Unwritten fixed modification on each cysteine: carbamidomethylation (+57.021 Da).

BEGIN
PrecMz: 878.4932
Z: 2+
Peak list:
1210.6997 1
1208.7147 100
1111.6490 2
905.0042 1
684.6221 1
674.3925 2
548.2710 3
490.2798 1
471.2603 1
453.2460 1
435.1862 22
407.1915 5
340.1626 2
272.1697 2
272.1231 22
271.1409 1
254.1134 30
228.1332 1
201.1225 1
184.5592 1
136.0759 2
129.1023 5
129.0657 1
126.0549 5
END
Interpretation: (+42.01)-TQYLPPNLLALFAPR - 99%
Formula: C84H130N20O21; Theoretical neutral mass: 1754.9719 Da; Error: -0.1 ppm; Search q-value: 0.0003; Precursor neutral mass: 1754.972 Da; Order not fixed by the main ion series: T1-Q2, P6-L9, A10-L11, F12-A13, P14-R15
Interpreted peaks: 136.0759 immonium Y, 228.1332 int(NL), 254.1134 b2-H2O, 272.1231 b2, 272.1697 y2, 407.1915 a3, 435.1862 b3, 471.2603 int(YLPP), 490.2798 y4, 548.2710 b4, 674.3925 y6, 1111.6490 y10, 1208.7147 y11

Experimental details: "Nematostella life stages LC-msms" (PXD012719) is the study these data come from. The sample was sourced from Nematostella vectensis. Enzyme used for proteolysis: trypsin. Instrument of acquisition: Q Exactive. Peaks come from MaxQuant's processed lists, in which most multiply charged fragments are given as 1+.